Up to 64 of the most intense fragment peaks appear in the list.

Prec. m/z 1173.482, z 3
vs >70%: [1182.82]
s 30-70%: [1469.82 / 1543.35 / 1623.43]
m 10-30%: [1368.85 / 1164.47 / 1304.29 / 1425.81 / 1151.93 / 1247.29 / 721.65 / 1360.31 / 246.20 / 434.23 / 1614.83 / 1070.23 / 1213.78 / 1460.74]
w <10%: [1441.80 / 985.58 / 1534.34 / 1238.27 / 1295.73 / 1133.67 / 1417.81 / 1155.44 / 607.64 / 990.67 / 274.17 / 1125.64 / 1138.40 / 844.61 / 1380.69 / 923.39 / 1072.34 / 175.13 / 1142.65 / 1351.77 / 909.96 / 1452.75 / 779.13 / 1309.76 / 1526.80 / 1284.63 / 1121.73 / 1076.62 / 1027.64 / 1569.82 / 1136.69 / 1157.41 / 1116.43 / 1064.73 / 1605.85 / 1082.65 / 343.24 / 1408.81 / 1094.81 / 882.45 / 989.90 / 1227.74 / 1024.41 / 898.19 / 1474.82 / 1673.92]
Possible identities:
#1 C(+57.02)LC(+57.02)FSDENEPQC(+57.02)C(+57.02)MMDNWRPC(+57.02)QPLKSR	very high
Modified residues: carbamidomethylation on C1, carbamidomethylation on C3, carbamidomethylation on C12, carbamidomethylation on C13 and carbamidomethylation on C21
Formula: C142H220N44O47S7
Matched intensity: 63%
Bond coverage: 15 of 26
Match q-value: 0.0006
Peak labels: 175.13 [y1] | 985.58 [y8] | 1441.80 [y11] | 721.65 [y11++] | 779.13 [y12++] | 844.61 [y13++] | 909.96 [y14++] | 989.90 [y15++] | 1070.23 [y16++] | 1182.82 [y18++] | 1247.29 [y19++] | 1304.29 [y20++] | 1368.85 [y21++] | 1469.82 [y23++] | 1543.35 [y24++] | 1623.43 [y25++] | 1082.65 [y25+++] | 274.17 [b2] | 434.23 [b3] | 1155.44 [b9] | 1380.69 [b11] | 1309.76 [y10-H2O] | 1238.27 [y19-H2O++] | 1534.34 [y24-H2O++] | 1138.40 [b9-NH3] | 246.20 [a2]

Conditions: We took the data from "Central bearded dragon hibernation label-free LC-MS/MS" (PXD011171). The sample analysed here came from Pogona vitticeps. Digestion protease: trypsin. The mass spectrometer used for acquisition was Orbitrap Fusion Lumos. Fragments were measured at unit resolution, so match them within 0.5 m/z.